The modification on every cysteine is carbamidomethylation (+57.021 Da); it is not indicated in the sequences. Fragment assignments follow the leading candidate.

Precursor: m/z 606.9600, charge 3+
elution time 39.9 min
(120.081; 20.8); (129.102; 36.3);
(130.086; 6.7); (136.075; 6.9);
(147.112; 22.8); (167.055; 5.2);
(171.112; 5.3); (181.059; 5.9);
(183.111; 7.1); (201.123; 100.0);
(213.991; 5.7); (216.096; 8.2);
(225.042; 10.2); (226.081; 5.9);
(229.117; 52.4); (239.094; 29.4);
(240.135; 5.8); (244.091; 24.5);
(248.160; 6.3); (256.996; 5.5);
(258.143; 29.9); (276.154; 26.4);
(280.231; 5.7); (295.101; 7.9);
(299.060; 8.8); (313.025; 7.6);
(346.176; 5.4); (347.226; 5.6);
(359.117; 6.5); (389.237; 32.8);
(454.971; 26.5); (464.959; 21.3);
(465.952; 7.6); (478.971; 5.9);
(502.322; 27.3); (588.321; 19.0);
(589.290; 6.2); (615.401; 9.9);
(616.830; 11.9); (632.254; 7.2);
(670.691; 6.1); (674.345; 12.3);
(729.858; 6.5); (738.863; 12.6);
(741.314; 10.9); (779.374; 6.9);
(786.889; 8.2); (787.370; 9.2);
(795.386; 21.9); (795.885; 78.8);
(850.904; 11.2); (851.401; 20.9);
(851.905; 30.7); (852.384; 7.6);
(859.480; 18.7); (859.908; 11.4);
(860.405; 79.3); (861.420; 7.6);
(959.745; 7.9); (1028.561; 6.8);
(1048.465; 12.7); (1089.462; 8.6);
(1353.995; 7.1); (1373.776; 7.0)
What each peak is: [(147.112, "y1 +K"), (276.154, "y2 +E"), (389.237, "y3 +L"), (502.322, "y4 +L"), (615.401, "y5 +I"), (859.480, "y7 +DQ(deam)"), (616.830, "y10^2 +MNK"), (674.345, "y11^2 +D"), (738.863, "y12^2 +E"), (795.885, "y13^2 +N"), (860.405, "y14^2 +E"), (229.117, "b2 +VE"), (129.102, "y1-H2O"), (130.086, "y1-NH3"), (258.143, "y2-H2O"), (729.858, "y12-H2O^2"), (787.370, "y13-NH3^2"), (851.401, "y14-H2O^2"), (201.123, "a2"), (216.096, "internal EN-CO"), (226.081, "internal EN-H2O"), (244.091, "internal EN"), (359.117, "internal NED"), (851.905, "y14-H2O^2 iso1")]
Putative IDs:
1) VENEDMNKDQ(deam)ILLEK (95%)
Modified residues: deamidation on Q10; Elemental formula: C76H127N19O30S; Share of listed intensity explained: 63%; Bonds covered: 11 of 14; Taxon: Homo sapiens; Order not shown by the fragments: M6-K8, D9-Q10

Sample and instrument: Taxon: Homo sapiens. Enzymatic digestion was performed using trypsin. Method used for fragmentation: HCD.